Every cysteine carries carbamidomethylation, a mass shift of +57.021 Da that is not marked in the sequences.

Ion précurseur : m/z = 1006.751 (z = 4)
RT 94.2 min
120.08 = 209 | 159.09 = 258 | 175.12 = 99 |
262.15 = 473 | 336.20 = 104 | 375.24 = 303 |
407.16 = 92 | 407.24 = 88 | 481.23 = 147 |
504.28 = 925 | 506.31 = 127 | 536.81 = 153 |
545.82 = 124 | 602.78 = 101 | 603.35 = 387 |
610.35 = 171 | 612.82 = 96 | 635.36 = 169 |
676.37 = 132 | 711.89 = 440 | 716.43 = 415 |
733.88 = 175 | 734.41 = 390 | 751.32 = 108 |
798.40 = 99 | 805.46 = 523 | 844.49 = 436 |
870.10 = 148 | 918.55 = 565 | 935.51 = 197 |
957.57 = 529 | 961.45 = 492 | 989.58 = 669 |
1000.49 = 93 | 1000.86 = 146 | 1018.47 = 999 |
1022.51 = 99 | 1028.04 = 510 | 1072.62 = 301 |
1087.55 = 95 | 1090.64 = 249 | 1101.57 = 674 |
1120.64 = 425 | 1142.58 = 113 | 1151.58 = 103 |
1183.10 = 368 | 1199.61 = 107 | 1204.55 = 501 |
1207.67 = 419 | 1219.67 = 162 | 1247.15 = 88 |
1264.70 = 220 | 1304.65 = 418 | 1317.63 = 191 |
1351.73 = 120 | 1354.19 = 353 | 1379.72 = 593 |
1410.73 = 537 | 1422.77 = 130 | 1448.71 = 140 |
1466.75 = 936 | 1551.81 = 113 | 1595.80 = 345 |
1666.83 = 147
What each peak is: 120.08 [imm F] | 159.09 [imm W] | 407.16 [int(YQD)] | 481.23 [y9++] | 602.78 [y11++] | 751.32 [y7] | 870.10 [b23+++] | 935.51 [b17++] | 961.45 [y9] | 1018.47 [y10] | 1028.04 [b19++] | 1101.57 [b20++] | 1183.10 [b21++] | 1204.55 [y11] | 1247.15 [b22++] | 1304.65 [b23++] | 1317.63 [y12] | 1354.19 [b24++] | 1410.73 [b25++]
Candidates, best first:
- LLLQNTDRFSSHVSGTLGQFYQDVLWGPLDTADDSK | 90%
Calculated monoisotopic mass: 4022.9650 Da; Intensity explained: 34%; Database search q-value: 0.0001; Organism: Bos taurus; Precursor neutral mass: 4022.975 Da; Order not fixed by the main ion series: L1-L17, G18-Q19, P28-L29, D30-K36
Another precursor seems to contribute: VVHAVEVALATFNAESNGSYLQLVEISR (3+), giving 175.12 [y1] | 262.15 [y2] | 336.20 [b3] | 375.24 [y3] | 407.24 [b4] | 504.28 [y4] | 506.31 [b5] | 603.35 [y5] | 716.43 [y6] | 805.46 [b8] | 844.49 [y7] | 918.55 [b9] | 957.57 [y8] | 989.58 [b10] | 1090.64 [b11] | 1120.64 [y9] | 1207.67 [y10] | 1351.73 [b13] | 1422.77 [b14]

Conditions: This sample is of Mus musculus origin. The sample: strain: MIN6; material: small extracellular vesicles from beta cells; treatment: pro-inflammatory cytokines. The proteins underwent trypsin digestion. Instrument: Orbitrap Fusion Lumos (fragmentation by HCD).